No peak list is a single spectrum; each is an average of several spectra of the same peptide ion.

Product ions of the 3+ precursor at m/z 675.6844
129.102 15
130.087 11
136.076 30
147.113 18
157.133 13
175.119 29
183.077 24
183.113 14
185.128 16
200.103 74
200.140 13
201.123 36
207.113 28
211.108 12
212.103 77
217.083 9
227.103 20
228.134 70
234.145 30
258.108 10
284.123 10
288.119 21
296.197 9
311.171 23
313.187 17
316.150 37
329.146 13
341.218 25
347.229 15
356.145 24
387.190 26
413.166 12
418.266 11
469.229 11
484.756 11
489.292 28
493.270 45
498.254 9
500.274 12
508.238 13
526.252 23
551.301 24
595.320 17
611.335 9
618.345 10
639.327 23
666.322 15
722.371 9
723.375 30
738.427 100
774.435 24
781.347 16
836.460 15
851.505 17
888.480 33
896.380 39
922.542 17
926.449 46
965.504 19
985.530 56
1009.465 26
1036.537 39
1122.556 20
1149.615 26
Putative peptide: LGPEEITADIPN[+0.9840]VGEAALSK [0.99]
Formula: C88H145N21O33; Monoisotopic mass: 2024.0314 Da; Share of listed intensity explained: 18%; Order not fixed by the main ion series: L1-E5, I6-D9, I10-N12, V13-G14, E15-A16
Fragment matches:
* 129.10 = y_1-H2O
* 130.09 = y_1-NH3
* 147.11 = y_1
* 201.12 = y_4-NH3++
* 234.15 = y_2
* 347.23 = y_3
* 418.27 = y_4
* 484.76 = y_10-H2O++
* 498.25 = a_5
* 508.24 = b_5-H2O
* 526.25 = b_5
* 618.35 = y_6
* 722.37 = b_7-H2O
* 774.44 = y_8
* 926.45 = b_9

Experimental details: Biological source: Escherichia coli. Fragmentation: HCD.